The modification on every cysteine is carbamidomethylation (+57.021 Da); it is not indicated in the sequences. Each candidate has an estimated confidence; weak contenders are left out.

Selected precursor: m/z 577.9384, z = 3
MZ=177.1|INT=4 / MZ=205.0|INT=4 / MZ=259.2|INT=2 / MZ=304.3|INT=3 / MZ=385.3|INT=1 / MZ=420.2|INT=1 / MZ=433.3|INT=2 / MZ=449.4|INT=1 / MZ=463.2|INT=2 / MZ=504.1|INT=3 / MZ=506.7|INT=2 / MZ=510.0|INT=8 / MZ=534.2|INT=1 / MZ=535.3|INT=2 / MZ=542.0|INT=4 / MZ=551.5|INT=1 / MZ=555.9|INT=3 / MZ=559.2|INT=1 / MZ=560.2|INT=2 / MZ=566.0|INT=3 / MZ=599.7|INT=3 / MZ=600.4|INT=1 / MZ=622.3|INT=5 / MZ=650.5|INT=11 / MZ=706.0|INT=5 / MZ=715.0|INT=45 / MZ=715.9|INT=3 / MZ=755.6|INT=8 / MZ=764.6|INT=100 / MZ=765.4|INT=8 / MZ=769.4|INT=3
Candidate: GFVETWDKFSDWSK
Chance of being right: 99%
Molecular formula: C82H110N18O24; Theoretical neutral mass: 1730.7940 Da; Mass error: -0.4 ppm; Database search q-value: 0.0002; Measured neutral mass: 1730.793 Da
Peak annotations:
  764.6 y12 2+
  715.0 y11 2+
  650.5 y10 2+
  510.0 y12 3+
  755.6 y12-H2O 2+
  706.0 y11-H2O 2+
  622.3 y5
  177.1 a2
  205.0 b2
  304.3 b3
  769.4 y6
  555.9 b9 2+
  535.3 y4
  433.3 b4

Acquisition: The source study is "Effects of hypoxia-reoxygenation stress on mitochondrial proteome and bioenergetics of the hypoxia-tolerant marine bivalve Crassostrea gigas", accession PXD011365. The sample is from Magallana gigas. Experimental condition: material: gill mitochondria; extract: phosphoprotein-enriched mitochondrial proteins. The digest was prepared with trypsin. Expect fragment mass errors of up to 0.5 m/z.